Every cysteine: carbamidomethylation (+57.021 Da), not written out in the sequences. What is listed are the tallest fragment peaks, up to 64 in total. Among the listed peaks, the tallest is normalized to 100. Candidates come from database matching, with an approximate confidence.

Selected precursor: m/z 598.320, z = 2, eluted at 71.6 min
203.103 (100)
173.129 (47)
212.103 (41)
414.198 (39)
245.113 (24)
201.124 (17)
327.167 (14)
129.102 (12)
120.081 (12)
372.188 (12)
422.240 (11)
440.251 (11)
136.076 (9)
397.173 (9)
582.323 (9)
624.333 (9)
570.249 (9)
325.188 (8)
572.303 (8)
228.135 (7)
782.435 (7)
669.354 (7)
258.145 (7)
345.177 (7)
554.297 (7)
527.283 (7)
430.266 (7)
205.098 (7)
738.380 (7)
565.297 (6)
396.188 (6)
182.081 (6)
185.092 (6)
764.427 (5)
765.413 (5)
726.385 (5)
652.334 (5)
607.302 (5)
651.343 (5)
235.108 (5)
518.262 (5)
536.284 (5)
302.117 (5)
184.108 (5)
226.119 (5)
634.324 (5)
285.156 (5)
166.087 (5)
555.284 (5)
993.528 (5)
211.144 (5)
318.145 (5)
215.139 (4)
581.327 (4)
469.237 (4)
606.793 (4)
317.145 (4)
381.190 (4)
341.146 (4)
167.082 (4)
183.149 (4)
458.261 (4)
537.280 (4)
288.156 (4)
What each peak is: 173.13 (a(2)); 183.15 (internal PL-CO); 184.11 (internal NP-CO); 185.09 (y(2)-H2O); 201.12 (b(2)); 203.10 (y(2)); 211.14 (internal PL); 212.10 (internal NP); 228.14 (internal LN); 258.15 (internal ISG); 285.16 (internal GLN); 288.16 (b(3)); 317.15 (y(3)); 325.19 (internal LNP); 327.17 (b(4)-H2O); 345.18 (b(4)); 372.19 (internal SGLN); 396.19 (y(4)-H2O); 397.17 (y(4)-NH3); 414.20 (y(4)); 422.24 (internal NPLP); 430.27 (a(5)); 440.25 (b(5)-H2O); 458.26 (b(5)); 527.28 (y(5)); 554.30 (b(6)-H2O); 555.28 (b(6)-NH3); 572.30 (b(6)); 607.30 (y(6)-NH3); 624.33 (y(6)); 651.34 (b(7)-H2O); 652.33 (b(7)-NH3); 669.35 (b(7)); 738.38 (y(7)); 764.43 (b(8)-H2O); 765.41 (b(8)-NH3); 782.44 (b(8)); 993.53 (b(10))
Ranking:
- SISGLNPLPNPS - near certain, 99%
Modified residues: none
Calculated monoisotopic mass: 1194.6245 Da
Intensity explained: 73%
Cleavages seen: 9 of 11
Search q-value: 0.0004
Protein match: Alpha-internexin (INA, Q16352)
Location: 413-424
Protein's organism: Homo sapiens
Precursor neutral mass: 1194.625 Da

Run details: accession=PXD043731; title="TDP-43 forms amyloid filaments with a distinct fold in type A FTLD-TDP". In terms of species, the sample is from Homo sapiens. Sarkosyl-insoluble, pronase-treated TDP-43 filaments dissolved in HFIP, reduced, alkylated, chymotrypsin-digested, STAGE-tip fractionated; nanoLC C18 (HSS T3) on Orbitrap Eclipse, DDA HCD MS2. The enzyme used for digestion was chymotrypsin. MS2 spectra: HCD, acquired on Orbitrap Eclipse.